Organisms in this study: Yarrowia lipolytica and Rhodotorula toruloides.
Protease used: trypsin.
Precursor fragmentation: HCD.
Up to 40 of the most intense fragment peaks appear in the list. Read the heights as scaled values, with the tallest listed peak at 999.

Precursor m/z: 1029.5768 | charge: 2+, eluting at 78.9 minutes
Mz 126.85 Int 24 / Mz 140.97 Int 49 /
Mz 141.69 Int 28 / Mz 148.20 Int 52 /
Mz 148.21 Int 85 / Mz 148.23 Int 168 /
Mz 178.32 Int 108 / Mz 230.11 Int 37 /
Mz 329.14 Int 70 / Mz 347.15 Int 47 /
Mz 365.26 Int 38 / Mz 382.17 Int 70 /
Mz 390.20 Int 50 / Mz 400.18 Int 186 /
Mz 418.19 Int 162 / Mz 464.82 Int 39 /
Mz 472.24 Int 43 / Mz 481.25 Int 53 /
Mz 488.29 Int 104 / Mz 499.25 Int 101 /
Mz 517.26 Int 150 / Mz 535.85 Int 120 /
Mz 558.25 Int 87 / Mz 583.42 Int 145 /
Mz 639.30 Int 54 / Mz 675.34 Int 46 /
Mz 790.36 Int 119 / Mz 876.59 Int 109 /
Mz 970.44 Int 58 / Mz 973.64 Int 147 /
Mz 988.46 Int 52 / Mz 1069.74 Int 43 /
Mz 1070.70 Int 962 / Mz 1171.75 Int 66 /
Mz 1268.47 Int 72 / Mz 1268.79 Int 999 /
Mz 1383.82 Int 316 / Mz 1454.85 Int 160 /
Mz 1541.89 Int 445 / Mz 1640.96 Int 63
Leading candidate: STSAAVSADPTPPPPVPILLK, probability 99%
PTMs: none | Formula: C94H156N22O29 | Theoretical neutral mass: 2057.1409 Da | Intensity explained: 82% | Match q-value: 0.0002 | Observed mass: 2057.139 Da
Explained peaks:
Mz 126.85 Int 24 = ? / Mz 140.97 Int 49 = ? /
Mz 141.69 Int 28 = ? / Mz 148.20 Int 52 = ? /
Mz 148.21 Int 85 = ? / Mz 148.23 Int 168 = ? /
Mz 178.32 Int 108 = ? / Mz 230.11 Int 37 = internal SAA /
Mz 329.14 Int 70 = b4-H2O / Mz 347.15 Int 47 = b4 /
Mz 365.26 Int 38 = ? / Mz 382.17 Int 70 = ? /
Mz 390.20 Int 50 = a5 / Mz 400.18 Int 186 = b5-H2O /
Mz 418.19 Int 162 = b5 / Mz 464.82 Int 39 = ? /
Mz 472.24 Int 43 = ? / Mz 481.25 Int 53 = ? /
Mz 488.29 Int 104 = internal PPPPV / Mz 499.25 Int 101 = b6-H2O /
Mz 517.26 Int 150 = b6 / Mz 535.85 Int 120 = y10(2+) /
Mz 558.25 Int 87 = ? / Mz 583.42 Int 145 = y5 /
Mz 639.30 Int 54 = ? / Mz 675.34 Int 46 = ? /
Mz 790.36 Int 119 = b9 / Mz 876.59 Int 109 = y8 /
Mz 970.44 Int 58 = b11-H2O / Mz 973.64 Int 147 = y9 /
Mz 988.46 Int 52 = b11 / Mz 1069.74 Int 43 = ? /
Mz 1070.70 Int 962 = y10 / Mz 1171.75 Int 66 = y11 /
Mz 1268.47 Int 72 = ? / Mz 1268.79 Int 999 = y12 /
Mz 1383.82 Int 316 = y13 / Mz 1454.85 Int 160 = y14 /
Mz 1541.89 Int 445 = y15 / Mz 1640.96 Int 63 = y16